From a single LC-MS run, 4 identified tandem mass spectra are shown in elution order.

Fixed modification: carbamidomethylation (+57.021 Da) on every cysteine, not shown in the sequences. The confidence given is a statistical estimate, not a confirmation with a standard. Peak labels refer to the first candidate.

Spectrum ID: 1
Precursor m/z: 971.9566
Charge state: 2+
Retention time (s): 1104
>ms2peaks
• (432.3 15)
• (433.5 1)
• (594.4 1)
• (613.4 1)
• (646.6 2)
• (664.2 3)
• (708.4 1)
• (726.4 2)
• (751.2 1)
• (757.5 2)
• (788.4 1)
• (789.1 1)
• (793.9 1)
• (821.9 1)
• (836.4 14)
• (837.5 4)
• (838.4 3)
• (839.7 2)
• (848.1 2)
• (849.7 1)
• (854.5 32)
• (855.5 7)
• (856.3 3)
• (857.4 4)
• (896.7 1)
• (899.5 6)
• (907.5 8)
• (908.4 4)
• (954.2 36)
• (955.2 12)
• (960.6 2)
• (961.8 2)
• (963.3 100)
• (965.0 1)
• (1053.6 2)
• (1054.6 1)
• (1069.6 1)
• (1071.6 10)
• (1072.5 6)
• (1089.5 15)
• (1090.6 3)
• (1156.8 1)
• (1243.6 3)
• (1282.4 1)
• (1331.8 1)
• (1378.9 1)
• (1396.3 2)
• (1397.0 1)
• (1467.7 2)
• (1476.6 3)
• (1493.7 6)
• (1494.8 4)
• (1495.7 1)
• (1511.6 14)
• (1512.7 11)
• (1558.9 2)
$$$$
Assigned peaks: 432.3 y4; 757.5 y7 +PLD; 854.5 y8 +P; 1243.6 y12; 907.5 y18^2+; 1089.5 b11; 1511.6 b15; 836.4 y8-H2O; 1558.9 y16-NH3; 1071.6 b11-H2O; 1493.7 b15-H2O; 963.3 prec-H2O^2+; 433.5 y4 M+1; 855.5 y8 M+1; 1090.6 b11 M+1; 1512.7 b15 M+1
Call: ETHGSTSSSSKPPLDGNNK
Match probability: 0.99
Modifications: none; Cleavages seen: 5 of 18; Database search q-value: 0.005; Protein's organism: Arabidopsis thaliana

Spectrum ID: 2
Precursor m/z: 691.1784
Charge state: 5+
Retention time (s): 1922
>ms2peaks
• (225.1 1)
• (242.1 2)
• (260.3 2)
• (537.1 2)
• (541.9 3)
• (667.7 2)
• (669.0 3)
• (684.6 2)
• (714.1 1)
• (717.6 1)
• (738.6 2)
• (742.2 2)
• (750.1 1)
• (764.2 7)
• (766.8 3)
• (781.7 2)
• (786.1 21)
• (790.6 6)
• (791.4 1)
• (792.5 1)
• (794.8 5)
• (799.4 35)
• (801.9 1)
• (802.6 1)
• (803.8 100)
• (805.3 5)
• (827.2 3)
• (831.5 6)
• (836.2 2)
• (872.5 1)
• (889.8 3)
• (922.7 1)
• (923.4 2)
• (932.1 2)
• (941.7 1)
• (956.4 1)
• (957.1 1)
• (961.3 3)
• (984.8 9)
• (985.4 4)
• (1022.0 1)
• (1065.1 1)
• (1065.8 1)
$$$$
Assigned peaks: 260.3 y2 +LK; 738.6 y6; 541.9 y10^2+; 805.3 y16^2+; 889.8 y25^3+; 786.1 b8
Call: IQASGETVGLHHFKPIKPLGSGDTGSVHLVELK
Match probability: 0.90
Modifications: none; Cleavages seen: 5 of 32; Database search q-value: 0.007

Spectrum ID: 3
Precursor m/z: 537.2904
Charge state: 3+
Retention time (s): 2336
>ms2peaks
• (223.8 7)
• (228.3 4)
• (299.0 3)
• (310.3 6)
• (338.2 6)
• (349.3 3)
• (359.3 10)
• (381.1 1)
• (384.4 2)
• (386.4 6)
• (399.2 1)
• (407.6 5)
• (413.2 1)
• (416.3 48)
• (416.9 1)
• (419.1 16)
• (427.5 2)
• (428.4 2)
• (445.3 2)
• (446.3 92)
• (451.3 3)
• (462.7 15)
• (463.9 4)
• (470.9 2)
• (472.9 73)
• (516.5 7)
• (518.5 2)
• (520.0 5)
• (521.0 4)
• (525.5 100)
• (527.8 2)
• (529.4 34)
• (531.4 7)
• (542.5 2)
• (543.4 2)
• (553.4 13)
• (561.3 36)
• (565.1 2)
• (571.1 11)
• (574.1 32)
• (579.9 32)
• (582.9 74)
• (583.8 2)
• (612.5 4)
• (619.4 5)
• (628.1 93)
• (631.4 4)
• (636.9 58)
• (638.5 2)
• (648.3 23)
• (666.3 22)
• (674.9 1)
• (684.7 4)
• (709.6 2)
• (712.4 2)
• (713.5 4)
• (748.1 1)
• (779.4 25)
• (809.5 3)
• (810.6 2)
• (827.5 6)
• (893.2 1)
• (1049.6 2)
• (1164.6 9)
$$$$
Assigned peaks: 349.3 y3 +SSR; 446.3 y4 +P; 223.8 y4^2+; 561.3 y5 +D; 359.3 y6^2+ +R; 416.3 y7^2+ +N; 472.9 y8^2+ +L; 529.4 y9^2+ +L; 579.9 y10^2+ +T; 636.9 y11^2+ +N; 462.7 y12^3+ +I; 338.2 b3 +(pyro)-QLI; 553.4 b5 +NT; 666.3 b6 +L; 779.4 b7 +L; 1049.6 b9 +NR; 525.5 b9^2+; 1164.6 b10 +D; 582.9 b10^2+; 631.4 b11^2+ +P; 419.1 y11-H2O^3+; 648.3 b6-H2O; 574.1 b10-H2O^2+; 310.3 a3; 571.1 y10-H2O^2+ or y10-NH3^2+; 531.4 prec-H2O^3+
Call: (pyro)-QLINTLLNRDPSSR
Match probability: 0.99
Modifications: cyclisation to pyroglutamate on the N-terminus; Cleavages seen: 10 of 13; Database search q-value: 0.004

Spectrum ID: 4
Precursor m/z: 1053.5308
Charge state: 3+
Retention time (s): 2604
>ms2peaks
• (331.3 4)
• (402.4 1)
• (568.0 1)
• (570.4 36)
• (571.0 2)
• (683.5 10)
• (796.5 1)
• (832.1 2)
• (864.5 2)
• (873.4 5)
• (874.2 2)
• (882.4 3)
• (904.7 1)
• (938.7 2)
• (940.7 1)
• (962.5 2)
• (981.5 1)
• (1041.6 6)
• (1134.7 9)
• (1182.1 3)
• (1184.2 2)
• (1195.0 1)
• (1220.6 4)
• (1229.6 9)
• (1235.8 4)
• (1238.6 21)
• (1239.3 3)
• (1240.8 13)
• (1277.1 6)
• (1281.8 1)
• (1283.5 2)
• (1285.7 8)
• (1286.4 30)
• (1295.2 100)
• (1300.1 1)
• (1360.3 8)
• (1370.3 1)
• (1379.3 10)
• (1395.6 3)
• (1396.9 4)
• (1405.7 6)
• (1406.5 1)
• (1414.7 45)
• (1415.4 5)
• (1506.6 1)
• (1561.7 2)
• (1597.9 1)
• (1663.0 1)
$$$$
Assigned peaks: 331.3 y3 +PSK; 570.4 y6 +PAA; 683.5 y7 +I; 796.5 y8 +I; 1134.7 y11 +PQL; 1235.8 y12 +T; 1597.9 y15 +TTC; 938.7 y17^2+ +FM; 1561.7 b14; 832.1 b15^2+ +T; 882.4 b16^2+ +T; 1182.1 b21^2+; 1238.6 b22^2+ +I; 1295.2 b23^2+ +I; 1379.3 b25^2+ +PA; 1414.7 b26^2+ +A; 873.4 b16-H2O^2+; 1229.6 b22-H2O^2+; 1286.4 b23-H2O^2+; 1405.7 b26-H2O^2+
Call: DGHIVLADFDLSFMTTCTPQLIIPAAPSK
Match probability: 0.90
Modifications: only the fixed ones; Cleavages seen: 11 of 28; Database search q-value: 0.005

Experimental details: The specimen is from Arabidopsis thaliana. The study examines autophosphorylation sites of recombinant Arabidopsis phototropin2 (Phot2). Wild-type Phot2 or a kinase-dead derivative (Phot2-DN) was incubated with ATP under different conditions, such as blue light or darkness, and then analysed for phosphorylation. Recombinant protein incubated with ATP, separated by SDS-PAGE, in-gel tryptic digestion, LC-MS/MS on an LTQ Orbitrap. Recorded for this sample: material: recombinant phototropin2 protein; genotype: wild type Phot2. Digestion protease: trypsin. The fragmentation method was CID, and the measurements were made on LTQ Orbitrap. The fragment scans are low resolution (about ±0.5 m/z).